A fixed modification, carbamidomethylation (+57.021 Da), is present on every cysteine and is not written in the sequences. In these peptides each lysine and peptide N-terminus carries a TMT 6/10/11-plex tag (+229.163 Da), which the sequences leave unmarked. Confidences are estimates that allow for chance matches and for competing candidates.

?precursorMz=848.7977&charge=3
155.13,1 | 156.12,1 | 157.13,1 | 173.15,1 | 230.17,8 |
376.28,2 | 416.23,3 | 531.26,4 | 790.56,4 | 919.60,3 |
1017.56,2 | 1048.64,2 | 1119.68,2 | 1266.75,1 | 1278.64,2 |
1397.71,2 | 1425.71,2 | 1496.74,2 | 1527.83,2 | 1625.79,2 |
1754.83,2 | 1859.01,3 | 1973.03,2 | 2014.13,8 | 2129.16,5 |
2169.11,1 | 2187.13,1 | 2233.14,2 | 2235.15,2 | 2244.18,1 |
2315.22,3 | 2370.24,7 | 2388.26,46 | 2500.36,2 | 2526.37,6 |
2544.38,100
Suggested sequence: ADDKETCFAEEGKK
Conf.: high
Also possible: none
Mods: only the fixed ones
Theoretical neutral mass: 2543.3713 Da
Precursor error: -0.0 ppm
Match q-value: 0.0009
Marked peaks:
155.13,1 none | 156.12,1 none | 157.13,1 none | 173.15,1 none | 230.17,8 whole tag |
376.28,2 y1 | 416.23,3 b2 | 531.26,4 b3 | 790.56,4 y3 | 919.60,3 y4 |
1017.56,2 b5 | 1048.64,2 y5 | 1119.68,2 y6 | 1266.75,1 y7 | 1278.64,2 b7 |
1397.71,2 a8 | 1425.71,2 b8 | 1496.74,2 b9 | 1527.83,2 y9 | 1625.79,2 b10 |
1754.83,2 b11 | 1859.01,3 none | 1973.03,2 none | 2014.13,8 y11 | 2129.16,5 y12 |
2169.11,1 b13 | 2187.13,1 none | 2233.14,2 none | 2235.15,2 none | 2244.18,1 y13 |
2315.22,3 none | 2370.24,7 none | 2388.26,46 none | 2500.36,2 none | 2526.37,6 none |
2544.38,100 parent

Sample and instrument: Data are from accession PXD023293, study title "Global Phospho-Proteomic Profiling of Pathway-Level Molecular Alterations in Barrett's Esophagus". Sample species: Homo sapiens. Sample details: material: esophageal biopsy; multiplexed: Barrett's esophagus, paired adjacent normal and non-Barrett's control biopsies. Protease for the digest: trypsin. Instrument of acquisition: Q Exactive HF-X. Peaks come from MaxQuant's processed lists, in which most multiply charged fragments are given as 1+.